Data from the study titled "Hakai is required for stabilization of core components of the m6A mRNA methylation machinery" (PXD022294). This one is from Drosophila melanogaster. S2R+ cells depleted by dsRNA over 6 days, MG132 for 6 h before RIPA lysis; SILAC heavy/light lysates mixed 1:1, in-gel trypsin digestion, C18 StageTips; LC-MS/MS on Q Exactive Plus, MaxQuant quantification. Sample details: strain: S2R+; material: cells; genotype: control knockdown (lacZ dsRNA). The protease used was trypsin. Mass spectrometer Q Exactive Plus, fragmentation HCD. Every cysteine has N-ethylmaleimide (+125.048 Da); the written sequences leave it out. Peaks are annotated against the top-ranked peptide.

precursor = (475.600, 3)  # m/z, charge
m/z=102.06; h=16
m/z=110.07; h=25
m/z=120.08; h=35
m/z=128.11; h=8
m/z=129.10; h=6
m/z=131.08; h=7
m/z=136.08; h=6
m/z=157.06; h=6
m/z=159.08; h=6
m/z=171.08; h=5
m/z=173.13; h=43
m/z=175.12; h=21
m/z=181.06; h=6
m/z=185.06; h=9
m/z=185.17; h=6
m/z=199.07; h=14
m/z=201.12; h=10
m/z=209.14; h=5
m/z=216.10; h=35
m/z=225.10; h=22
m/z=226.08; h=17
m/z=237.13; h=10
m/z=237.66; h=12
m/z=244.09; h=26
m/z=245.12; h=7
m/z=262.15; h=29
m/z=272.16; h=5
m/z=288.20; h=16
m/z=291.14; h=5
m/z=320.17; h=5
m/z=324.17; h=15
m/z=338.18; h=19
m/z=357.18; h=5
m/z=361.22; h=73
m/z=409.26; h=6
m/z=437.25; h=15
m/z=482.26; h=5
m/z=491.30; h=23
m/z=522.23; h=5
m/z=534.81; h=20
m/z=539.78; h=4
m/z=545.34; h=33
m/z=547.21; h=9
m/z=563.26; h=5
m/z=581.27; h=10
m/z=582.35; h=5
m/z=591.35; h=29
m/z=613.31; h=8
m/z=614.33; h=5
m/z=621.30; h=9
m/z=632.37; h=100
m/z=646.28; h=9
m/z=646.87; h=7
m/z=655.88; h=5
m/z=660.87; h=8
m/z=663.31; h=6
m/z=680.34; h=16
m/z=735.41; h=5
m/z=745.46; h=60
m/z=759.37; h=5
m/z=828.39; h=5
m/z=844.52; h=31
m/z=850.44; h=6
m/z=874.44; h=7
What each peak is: 175.12 y1; 262.15 y2; 361.22 y3; 237.66 y4²⁺; 545.34 y5; 632.37 y6; 745.46 y7; 844.52 y8; 491.30 y9²⁺; 534.81 y10²⁺; 591.35 y11²⁺; 655.88 y12²⁺; 244.09 b2; 357.18 b3; 581.27 b5; 291.14 b5²⁺; 680.34 b6; 245.12 y2-NH3; 582.35 y11-H2O²⁺; 646.87 y12-H2O²⁺; 226.08 b2-H2O; 563.26 b5-H2O; 663.31 b6-NH3; 216.10 a2; 131.08 int. SA-CO; 159.08 int. SA; 173.13 int. LS-CO; 201.12 int. LS; 209.14 int. HV-CO; 225.10 int. SH; 237.13 int. HV; 272.16 int. ISA; 320.17 int. LSH-H2O; 324.17 int. SHV; 338.18 int. LSH; 437.25 int. LSHV; 102.06 immonium E; 110.07 immonium H
Likeliest peptide: NELSHVISALVSR, 99%
Modified residues: none
Molecular formula: C61H105N19O20
Monoisotopic mass: 1423.7783 Da
Explained intensity: 79%
From protein: Protein transport protein Sec31A (Sec31, A0A0B4LEZ1)
Residues: 615-627
Taxon: Drosophila melanogaster
Neutral mass: 1423.778 Da
Stretches of unproven order: none